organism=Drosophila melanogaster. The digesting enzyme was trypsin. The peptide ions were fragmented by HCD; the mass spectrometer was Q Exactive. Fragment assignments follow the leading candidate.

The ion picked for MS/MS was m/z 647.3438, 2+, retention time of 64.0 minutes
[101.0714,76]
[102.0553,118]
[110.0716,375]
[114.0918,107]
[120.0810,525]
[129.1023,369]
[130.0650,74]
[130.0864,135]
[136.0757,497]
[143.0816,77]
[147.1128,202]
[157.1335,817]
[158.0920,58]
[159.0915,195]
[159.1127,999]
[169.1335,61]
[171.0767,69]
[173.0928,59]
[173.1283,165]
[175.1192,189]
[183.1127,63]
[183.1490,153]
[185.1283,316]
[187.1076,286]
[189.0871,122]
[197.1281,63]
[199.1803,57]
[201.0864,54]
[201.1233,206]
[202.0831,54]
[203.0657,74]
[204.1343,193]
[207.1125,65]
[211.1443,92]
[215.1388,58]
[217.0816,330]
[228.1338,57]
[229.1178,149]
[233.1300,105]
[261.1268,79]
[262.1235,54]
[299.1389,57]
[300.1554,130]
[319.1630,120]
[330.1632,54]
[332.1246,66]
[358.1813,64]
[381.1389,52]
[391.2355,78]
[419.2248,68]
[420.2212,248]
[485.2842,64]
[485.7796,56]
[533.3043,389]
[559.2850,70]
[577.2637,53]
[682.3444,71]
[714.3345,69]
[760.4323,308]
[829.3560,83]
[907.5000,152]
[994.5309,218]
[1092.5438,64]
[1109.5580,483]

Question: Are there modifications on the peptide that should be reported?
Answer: The answer is no.

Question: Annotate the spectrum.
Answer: 120.0810 is F immonium, 157.1335 is a(2), 158.0920 is y(1)-NH3, 175.1192 is y(1), 185.1283 is b(2), 300.1554 is b(3), 420.2212 is y(4), 533.3043 is y(5), 760.4323 is y(7), 907.5000 is y(8), 994.5309 is y(9), 1109.5580 is y(10)

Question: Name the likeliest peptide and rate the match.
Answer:
#1 AIDSFNIITSGR (almost certain, 99%)